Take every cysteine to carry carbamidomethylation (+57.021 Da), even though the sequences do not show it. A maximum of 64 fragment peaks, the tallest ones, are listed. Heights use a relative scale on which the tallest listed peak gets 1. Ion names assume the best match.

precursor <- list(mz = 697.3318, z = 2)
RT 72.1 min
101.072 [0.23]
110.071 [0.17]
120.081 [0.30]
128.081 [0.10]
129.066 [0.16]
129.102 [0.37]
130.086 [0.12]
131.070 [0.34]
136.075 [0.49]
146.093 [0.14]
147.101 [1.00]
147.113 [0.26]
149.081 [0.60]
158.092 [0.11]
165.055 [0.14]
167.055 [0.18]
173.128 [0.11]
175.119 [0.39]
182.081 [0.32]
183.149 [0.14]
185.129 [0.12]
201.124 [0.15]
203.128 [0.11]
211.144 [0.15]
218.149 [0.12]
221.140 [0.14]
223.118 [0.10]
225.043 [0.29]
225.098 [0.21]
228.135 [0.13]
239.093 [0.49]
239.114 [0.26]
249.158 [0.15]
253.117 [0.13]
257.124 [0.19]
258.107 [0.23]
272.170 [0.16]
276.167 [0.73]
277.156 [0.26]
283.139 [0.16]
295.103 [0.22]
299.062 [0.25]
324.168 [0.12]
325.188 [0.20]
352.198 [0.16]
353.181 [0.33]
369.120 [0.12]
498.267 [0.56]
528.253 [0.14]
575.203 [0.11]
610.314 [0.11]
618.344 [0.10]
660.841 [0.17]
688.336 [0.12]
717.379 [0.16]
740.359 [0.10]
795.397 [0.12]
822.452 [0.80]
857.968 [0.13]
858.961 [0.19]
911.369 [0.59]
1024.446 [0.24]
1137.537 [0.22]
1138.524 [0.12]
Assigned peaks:
y1: 175.119
y2: 276.167
y8: 911.369
y9: 1024.446
y10: 1137.537
b2: 257.124
y1-NH3: 158.092
b2-H2O: 239.114
b3-H2O: 352.198
b3-NH3: 353.181
b6-NH3: 610.314
a1: 101.072
Candidate sequences:
* QQLLGSMNMDTR	very likely, 90%
Bonds covered: 5 of 11; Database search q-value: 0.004; Observed mass: 1392.649 Da; Order taken from the database: G5-D10

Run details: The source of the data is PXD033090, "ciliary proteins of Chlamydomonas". Organism of origin: Chlamydomonas reinhardtii. The study asks how different transition zone proteins control the protein composition of cilia in Chlamydomonas reinhardtii. Cilia were isolated from wild type and three transition zone mutants (tctn1, cep290, nphp4) and profiled by label-free proteomics. Recorded for this sample: strain: 21gr (CC-1690, mt+); genotype: wild type; material: cilia. Digestion protease: trypsin. The spectra come from Q Exactive HF, and fragmentation was by HCD.